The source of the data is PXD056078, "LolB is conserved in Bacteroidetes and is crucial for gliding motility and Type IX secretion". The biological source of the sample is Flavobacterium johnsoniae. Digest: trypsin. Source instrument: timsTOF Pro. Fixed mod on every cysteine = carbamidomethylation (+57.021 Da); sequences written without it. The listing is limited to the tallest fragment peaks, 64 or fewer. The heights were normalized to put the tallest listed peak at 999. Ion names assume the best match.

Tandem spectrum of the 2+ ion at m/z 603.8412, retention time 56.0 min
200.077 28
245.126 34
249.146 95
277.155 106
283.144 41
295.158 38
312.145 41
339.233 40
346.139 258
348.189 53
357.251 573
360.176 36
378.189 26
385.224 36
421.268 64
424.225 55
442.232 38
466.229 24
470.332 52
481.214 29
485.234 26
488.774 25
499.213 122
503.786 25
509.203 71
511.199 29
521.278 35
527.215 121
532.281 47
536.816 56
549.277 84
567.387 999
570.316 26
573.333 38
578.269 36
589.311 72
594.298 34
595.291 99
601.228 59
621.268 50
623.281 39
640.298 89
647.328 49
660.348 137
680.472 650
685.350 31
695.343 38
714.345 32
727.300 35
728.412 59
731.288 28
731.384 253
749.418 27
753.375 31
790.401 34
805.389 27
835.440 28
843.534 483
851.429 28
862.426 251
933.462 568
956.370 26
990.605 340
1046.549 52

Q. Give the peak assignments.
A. 357.251 -> y3 +PLK, 470.332 -> y4 +I, 567.387 -> y5 +P, 680.472 -> y6 +L, 843.534 -> y7 +Y, 990.605 -> y8 +F, 527.215 -> b4, 640.298 -> b5 +L, 346.139 -> b3-H2O, 509.203 -> b4-H2O, 277.155 -> int YL, 424.225 -> int FYL, 521.278 -> int FYLP

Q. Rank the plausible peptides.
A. N[Deamidated]TFYLPIPLK (0.98)

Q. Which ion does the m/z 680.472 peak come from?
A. m/z 680.472 = y6; the last 6 residues (LPIPLK), charge 1+.